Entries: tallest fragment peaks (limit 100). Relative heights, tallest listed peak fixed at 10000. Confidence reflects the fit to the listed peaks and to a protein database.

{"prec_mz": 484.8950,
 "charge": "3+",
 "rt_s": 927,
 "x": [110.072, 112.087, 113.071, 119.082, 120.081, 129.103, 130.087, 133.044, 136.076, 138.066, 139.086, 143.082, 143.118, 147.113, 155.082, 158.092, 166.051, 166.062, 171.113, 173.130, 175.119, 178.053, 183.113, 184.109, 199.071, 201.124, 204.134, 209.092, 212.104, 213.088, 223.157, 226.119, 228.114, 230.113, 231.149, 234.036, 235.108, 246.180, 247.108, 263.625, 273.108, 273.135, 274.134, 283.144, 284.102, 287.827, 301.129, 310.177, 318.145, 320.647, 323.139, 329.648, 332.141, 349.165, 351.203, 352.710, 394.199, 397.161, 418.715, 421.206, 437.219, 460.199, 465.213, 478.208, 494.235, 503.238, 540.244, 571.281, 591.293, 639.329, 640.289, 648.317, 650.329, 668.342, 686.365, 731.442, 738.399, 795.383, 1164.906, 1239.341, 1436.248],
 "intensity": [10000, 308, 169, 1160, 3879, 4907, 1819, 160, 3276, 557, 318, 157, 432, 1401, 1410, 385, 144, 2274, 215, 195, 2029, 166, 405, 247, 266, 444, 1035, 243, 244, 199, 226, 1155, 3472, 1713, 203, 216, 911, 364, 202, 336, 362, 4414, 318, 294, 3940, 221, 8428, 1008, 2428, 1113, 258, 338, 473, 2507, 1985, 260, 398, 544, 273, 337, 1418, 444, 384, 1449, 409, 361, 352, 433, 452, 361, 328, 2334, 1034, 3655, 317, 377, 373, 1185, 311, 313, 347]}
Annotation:
110.072  immonium H
112.087  immonium R-17
120.081  immonium F
136.076  immonium Y
143.118  GI-28 internal
158.092  y1-17
171.113  GI internal
175.119  y1
263.625  b4-17^2
273.135  a2
301.129  b2
320.647  b5-18^2
329.648  b5^2
332.141  y2-17
349.165  y2
397.161  b3-18
460.199  y3-18
478.208  y3
591.293  y4
640.289  b5-18
648.317  y5
795.383  y6
Interpretation: HYNKDFGIEC[Propionamide]R (confidence 90%)
Modified residues: propionamide on C10 | Monoisotopic mass: 1451.6616 Da | Mass error: +1.1 ppm | Matched intensity: 48% | Backbone bonds with an ion: 7 of 10 | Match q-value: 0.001 | Source protein: GDP-mannose 3,5-epimerase (At5g28840, Q93VR3) | Residues: 187-197 | Taxon: Arabidopsis thaliana | Measured neutral mass: 1451.663 Da | Order not fixed by the main ion series: H1-Y2, N3-D5

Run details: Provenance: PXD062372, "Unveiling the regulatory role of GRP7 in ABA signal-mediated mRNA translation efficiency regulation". Species sampled: Arabidopsis thaliana. Sample details: material: seedlings, 3 days old; strain: Col-0; genotype: pACTIN2::FLAG-eL18y transgenic; extract: anti-FLAG immunoprecipitate; method: in-gel digest, nanoLC-MS/MS Q Exactive. Cleaved with trypsin. Fragmentation mode: HCD.